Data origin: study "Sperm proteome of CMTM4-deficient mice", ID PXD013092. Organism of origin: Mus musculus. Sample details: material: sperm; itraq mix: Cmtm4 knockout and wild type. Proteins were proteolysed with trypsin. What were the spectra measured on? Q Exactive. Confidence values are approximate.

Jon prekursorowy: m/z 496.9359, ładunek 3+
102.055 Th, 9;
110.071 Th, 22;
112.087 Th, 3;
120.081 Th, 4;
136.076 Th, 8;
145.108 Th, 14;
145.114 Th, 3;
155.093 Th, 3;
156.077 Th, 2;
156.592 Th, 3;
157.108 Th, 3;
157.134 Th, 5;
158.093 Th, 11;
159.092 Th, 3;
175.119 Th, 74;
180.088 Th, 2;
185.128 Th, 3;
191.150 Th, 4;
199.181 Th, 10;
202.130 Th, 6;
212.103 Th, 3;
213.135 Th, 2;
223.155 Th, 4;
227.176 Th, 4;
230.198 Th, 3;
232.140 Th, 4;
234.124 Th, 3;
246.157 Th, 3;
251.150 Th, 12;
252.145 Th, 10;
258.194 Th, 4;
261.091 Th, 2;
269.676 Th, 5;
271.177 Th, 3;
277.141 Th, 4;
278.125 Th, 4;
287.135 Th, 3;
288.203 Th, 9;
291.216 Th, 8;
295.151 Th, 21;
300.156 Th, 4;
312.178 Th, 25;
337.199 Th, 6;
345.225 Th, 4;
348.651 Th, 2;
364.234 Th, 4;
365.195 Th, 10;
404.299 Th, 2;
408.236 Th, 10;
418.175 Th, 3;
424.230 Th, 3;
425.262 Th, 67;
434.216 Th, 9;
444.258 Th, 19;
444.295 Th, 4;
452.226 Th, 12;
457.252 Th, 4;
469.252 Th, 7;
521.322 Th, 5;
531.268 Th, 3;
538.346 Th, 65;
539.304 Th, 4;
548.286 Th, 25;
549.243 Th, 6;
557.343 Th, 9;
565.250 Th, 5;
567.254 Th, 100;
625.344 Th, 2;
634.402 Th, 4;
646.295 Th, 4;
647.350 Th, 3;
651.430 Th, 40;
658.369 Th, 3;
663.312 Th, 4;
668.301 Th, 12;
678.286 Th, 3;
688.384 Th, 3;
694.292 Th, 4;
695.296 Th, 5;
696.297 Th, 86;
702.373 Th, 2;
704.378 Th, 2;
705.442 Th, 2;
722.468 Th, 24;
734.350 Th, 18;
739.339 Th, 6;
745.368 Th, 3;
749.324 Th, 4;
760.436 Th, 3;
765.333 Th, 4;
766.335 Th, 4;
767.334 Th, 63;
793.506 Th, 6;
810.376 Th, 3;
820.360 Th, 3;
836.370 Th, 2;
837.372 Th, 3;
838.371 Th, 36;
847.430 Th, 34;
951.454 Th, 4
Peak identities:
y1	175.12
y2	312.18
y2(2+)	156.59
y3	425.26
y3(2+)	213.14
y4	538.35
y4(2+)	269.68
y5	651.43
y6	722.47
y7	793.51
b1	202.13
b2	365.20
b3	452.23
b4	567.25
b5	696.30
b6	767.33
b7	838.37
b8	951.45
y1-H2O	157.11
y1-NH3	158.09
y2-NH3	295.15
y3-NH3	408.24
y4-NH3	521.32
y5-NH3	634.40
y6-NH3	705.44
b3-H2O	434.22
b4-H2O	549.24
b5-H2O	678.29
b6-H2O	749.32
b7-H2O	820.36
a2	337.20
a3	424.23
a5	668.30
a6	739.34
a7	810.38
internal-AL-CO	157.13
internal-AL	185.13
internal-LI-CO	199.18
internal-LH-CO	223.16
internal-LI	227.18
internal-LH	251.15
internal-ILH	364.23
immonium E	102.06
immonium H	110.07
immonium R-NH3	112.09
immonium Y	136.08
whole tag	145.11
Candidate: (itraq4)-GYSDEAALILHR
Confidence in the match: 0.99
Competing matches: none in contention
Formula: C63[13C]3H105N18[15N]O20
Calculated mass: 1487.7854 Da
Protein match: Alpha-mannosidase 2 (Man2a1, P27046)
Location: 1065-1076
Taxon: Mus musculus
Precursor neutral mass: 1487.786 Da